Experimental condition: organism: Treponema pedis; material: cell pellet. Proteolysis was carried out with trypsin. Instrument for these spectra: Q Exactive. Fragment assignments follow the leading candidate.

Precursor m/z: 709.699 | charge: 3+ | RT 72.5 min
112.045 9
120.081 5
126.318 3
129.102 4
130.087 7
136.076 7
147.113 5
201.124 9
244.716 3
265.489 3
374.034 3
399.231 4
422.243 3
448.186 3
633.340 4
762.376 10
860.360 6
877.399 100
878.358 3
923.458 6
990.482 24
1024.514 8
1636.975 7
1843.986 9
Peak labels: 147.113 -> y(1), 923.458 -> y(7), 1024.514 -> y(8), 399.231 -> b(3), 633.340 -> b(5), 762.376 -> b(6), 877.399 -> b(7), 990.482 -> b(8), 129.102 -> y(1)-H2O, 130.087 -> y(1)-NH3, 120.081 -> imm F, 136.076 -> imm Y
Proposed peptide: RIEYAEDLITDIQC(cam)FIK
Confidence: near certain
Modifications: carbamidomethylation on C14 | Calculated monoisotopic mass: 2126.0718 Da | Share of listed intensity explained: 75% | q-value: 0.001 | Source protein: Ribosomal subunit interface protein (TPE_1978, S5ZPA6) | Neutral mass: 2126.075 Da | Residues whose order the peaks leave open: R1-E3, Y4-A5, D11-I16